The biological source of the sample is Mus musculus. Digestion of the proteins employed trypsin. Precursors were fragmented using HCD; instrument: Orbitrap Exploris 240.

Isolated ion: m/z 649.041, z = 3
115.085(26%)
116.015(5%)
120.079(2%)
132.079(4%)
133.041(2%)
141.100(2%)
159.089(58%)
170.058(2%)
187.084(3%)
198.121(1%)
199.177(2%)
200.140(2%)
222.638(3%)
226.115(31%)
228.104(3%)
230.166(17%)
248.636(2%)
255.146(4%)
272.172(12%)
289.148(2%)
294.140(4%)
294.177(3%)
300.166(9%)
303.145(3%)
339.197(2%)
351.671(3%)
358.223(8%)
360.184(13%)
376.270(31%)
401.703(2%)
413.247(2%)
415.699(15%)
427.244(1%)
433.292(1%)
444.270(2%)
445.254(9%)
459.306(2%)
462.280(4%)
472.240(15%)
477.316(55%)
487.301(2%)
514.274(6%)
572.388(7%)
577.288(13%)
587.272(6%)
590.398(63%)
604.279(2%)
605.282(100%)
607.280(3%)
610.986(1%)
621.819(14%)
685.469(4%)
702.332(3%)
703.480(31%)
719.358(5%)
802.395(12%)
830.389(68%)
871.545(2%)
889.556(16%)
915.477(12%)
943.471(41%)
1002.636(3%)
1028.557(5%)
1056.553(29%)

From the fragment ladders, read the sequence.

Precursor neutral mass is 1944.101 Da (m/z 649.041, charge state 3+).

Reading the y ions from the C-terminus, with water plus a proton (19.018) as the start:
y1 376.270: +357.252 = K(+229.16)
y2 477.316: +101.046 = T
y3 590.398: +113.082 = L/I
y4 703.480: +113.082 = L/I
y5 889.556: +186.076 = W
y6 1002.636: +113.080 = L/I
Delta mass, final y ion to intact peptide (MH+): 942.47 = a gap, not read here

b fragments, read from the N-terminus, starting with one proton (1.007):
b1 358.223: +357.216 = Q with the terminal +229.16
b2 445.254: +87.031 = S
b3 605.282: +160.028 = C(+57.02)
b4 702.332: +97.050 = P
b5 830.389: +128.057 = Q
b6 943.471: +113.082 = L/I
b7 1056.553: +113.082 = L/I

Match: [+229.1629]-QSC[+57.0215]PQLLWLLTK[+229.1629], calculated mass 1944.127 Da. The masses do not tell L from I, so that choice is not read from the ladders.

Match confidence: almost certain, 99%
Labelled peaks: 376.270 y1, 477.316 y2, 590.398 y3, 703.480 y4, 889.556 y5, 1002.636 y6, 358.223 b1, 445.254 b2, 605.282 b3, 702.332 b4, 830.389 b5, 943.471 b6, 1056.553 b7, 459.306 y2-H2O, 572.388 y3-H2O, 685.469 y4-H2O, 871.545 y5-H2O, 427.244 b2-H2O, 587.272 b3-H2O, 577.288 a3, 802.395 a5, 915.477 a6, 1028.557 a7, 198.121 internal-PQ-CO, 226.115 internal-PQ, 272.172 internal-LW-CO, 300.166 internal-LW, 339.197 internal-PQL, 413.247 internal-LLW, 133.041 imm. C(cam), 159.089 imm. W, 230.166 whole tag